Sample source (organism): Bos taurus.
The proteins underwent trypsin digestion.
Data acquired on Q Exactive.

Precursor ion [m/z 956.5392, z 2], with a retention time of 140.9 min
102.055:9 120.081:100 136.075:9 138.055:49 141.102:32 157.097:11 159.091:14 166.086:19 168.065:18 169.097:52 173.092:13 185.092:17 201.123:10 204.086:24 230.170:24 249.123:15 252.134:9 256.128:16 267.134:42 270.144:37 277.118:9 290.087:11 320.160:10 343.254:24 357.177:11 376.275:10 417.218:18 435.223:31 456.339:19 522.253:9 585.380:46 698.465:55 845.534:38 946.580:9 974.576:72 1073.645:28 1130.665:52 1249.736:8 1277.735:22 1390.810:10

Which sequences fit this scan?
[TMT6plex]-IIELFEVGFLSPATF
Certainty: 99%

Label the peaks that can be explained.
166.09 → y1
267.13 → y2
435.22 → y4
522.25 → y5
343.25 → b1
456.34 → b2
585.38 → b3
698.47 → b4
845.53 → b5
974.58 → b6
1073.65 → b7
1130.67 → b8
1277.74 → b9
1390.81 → b10
249.12 → y2-18
320.16 → y3-18
946.58 → a6
1249.74 → a9
141.10 → int. PA-28
157.10 → int. VG
169.10 → int. PA
173.09 → int. AT
185.09 → int. SP
201.12 → int. LS
252.13 → int. PAT-18
256.13 → int. SPA
270.14 → int. PAT
277.12 → int. FE
357.18 → int. SPAT
102.06 → imm. E
120.08 → imm. F
230.17 → tag ion

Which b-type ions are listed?
b1, b2, b3, b4, b5, b6, b7, b8, b9 and b10.

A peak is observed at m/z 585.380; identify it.
m/z: 585.380 | Ion: b3 | Description: the first 3 residues (IIE), charge 1+